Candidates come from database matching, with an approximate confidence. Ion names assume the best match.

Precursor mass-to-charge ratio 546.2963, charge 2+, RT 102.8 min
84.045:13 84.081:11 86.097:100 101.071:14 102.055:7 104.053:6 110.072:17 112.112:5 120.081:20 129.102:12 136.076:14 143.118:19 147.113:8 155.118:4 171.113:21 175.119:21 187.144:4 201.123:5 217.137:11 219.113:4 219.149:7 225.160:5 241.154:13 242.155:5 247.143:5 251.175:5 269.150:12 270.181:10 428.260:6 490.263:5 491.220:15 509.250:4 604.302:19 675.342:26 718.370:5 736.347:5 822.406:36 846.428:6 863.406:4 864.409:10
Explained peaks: {"86.097": "imm L/I", "822.406": "y7", "675.342": "y6", "175.119": "y1", "171.113": "b2", "120.081": "imm F", "604.302": "y5", "143.118": "a2", "491.220": "y4", "270.181": "b3", "219.149": "internal-VF-CO", "247.143": "internal-VF", "201.123": "internal-IS", "219.113": "internal-FA"}
Top hit: GLVFAISNDR (prob. 99%)
Modifications: none
Calculated monoisotopic mass: 1090.5771 Da
Explained intensity: 59%
From protein: Serine/threonine-protein kinase DCLK2 (Dclk2, Q6PGN3)
Position in protein: 86-95
Order not shown by the fragments: G1-L2, S7-D9

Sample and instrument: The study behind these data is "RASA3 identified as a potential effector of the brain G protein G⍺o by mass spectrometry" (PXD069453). The material is from Mus musculus. Proteins were cut into peptides with trypsin. Instrument of acquisition: Q Exactive Plus.